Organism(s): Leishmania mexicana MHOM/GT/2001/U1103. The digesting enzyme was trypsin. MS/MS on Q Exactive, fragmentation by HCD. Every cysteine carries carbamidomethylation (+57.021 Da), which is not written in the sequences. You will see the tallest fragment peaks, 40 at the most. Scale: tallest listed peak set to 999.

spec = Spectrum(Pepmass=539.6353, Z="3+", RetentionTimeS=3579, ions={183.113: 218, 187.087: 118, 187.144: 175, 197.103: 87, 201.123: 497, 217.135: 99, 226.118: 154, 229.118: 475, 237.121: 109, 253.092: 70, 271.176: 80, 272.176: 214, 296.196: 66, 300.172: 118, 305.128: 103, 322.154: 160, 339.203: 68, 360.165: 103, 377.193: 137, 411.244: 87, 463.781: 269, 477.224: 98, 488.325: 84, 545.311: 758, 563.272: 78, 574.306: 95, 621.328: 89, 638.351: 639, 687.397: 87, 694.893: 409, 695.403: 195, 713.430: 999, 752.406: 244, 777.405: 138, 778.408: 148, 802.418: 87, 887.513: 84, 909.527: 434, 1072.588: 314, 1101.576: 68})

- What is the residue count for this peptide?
  Its length is 13 residues.

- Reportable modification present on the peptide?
  No, nothing to report.

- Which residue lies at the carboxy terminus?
  Arginine (R)

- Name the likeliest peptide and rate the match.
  {"LDLWYGRPQLSLR": 0.99}

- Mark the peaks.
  [(201.123, "a2"), (226.118, "int(PQ)"), (229.118, "b2"), (271.176, "y2-NH3"), (272.176, "int(LW-CO)"), (300.172, "int(LW)"), (339.203, "int(PQL)"), (377.193, "int(YGR)"), (463.781, "y8(2+)"), (545.311, "y9(2+)"), (563.272, "int(WYGR)"), (638.351, "y10(2+)"), (694.893, "y11(2+)"), (713.430, "y6"), (752.406, "y12(2+)"), (909.527, "y8-NH3"), (1072.588, "y9-NH3")]